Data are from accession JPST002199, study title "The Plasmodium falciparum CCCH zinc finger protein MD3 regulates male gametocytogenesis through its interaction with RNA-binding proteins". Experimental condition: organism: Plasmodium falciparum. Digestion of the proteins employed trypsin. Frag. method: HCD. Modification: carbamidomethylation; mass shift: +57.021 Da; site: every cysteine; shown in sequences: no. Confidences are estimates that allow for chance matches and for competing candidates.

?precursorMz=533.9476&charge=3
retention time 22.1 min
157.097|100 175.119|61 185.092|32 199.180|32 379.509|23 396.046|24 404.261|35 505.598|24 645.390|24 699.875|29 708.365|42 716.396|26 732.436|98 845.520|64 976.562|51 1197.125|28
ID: SPSTNHMITNLTKR
Conf.: probable, 90%
Alternative assignments: none found
Modified residues: none
Formula: C66H114N22O22S
Theoretical neutral mass: 1598.8199 Da
Precursor mass error: +0.7 ppm
Backbone bonds with an ion: 6 of 13
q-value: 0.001
Order not fixed by the main ion series: S1-P2, S3-H6, T9-L11, T12-K13
Assignments: 157.097 (a2), 175.119 (y1), 185.092 (b2), 404.261 (y3), 732.436 (y6), 845.520 (y7), 976.562 (y8)